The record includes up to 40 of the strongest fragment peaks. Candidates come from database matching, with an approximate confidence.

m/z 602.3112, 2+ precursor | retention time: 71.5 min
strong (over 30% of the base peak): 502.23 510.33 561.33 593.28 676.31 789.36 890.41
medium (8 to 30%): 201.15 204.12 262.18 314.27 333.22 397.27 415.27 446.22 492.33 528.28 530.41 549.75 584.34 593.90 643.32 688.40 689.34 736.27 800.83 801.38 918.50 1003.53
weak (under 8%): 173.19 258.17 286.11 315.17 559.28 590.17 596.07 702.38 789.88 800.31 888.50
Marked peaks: y2 262.18, y5 561.33, y6 676.31, y7 789.36, y8 890.41, y9 1003.53, y9^2+ 502.23, y10^2+ 559.28, b2 201.15, b3 314.27, b4 415.27, b5 528.28, b6 643.32, b4-18 397.27, b5-18 510.33, a2 173.19, a3 286.11, precursor-18^2+ 593.28
Leading candidate: SLLTIDPSDSR, probability 0.99
Mods: none
Chemical formula: C50H86N14O20
Monoisotopic mass: 1202.6143 Da
Intensity explained: 70%
Bond coverage: 7 of 10
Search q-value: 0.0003
Protein's organism: Prymnesium parvum
Neutral mass: 1202.608 Da

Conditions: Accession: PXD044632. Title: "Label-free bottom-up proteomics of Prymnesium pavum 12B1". The sample analysed here came from Prymnesium parvum. Bottom-up label-free proteomics of the haptophyte alga Prymnesium parvum strain 12B1, aimed at finding tryptic peptides that confirm expression of the putative giant PKZILLA polyketide synthase proteins. One cell pellet was digested and injected three times as technical replicates. The sample: strain: 12B1; material: lyophilized cell pellet; extract: tryptic peptides (urea/SDS lysate). Protease used: trypsin. Data were collected with CID fragmentation on Orbitrap Fusion. Low-resolution MS/MS; allow 0.5 m/z on fragment masses.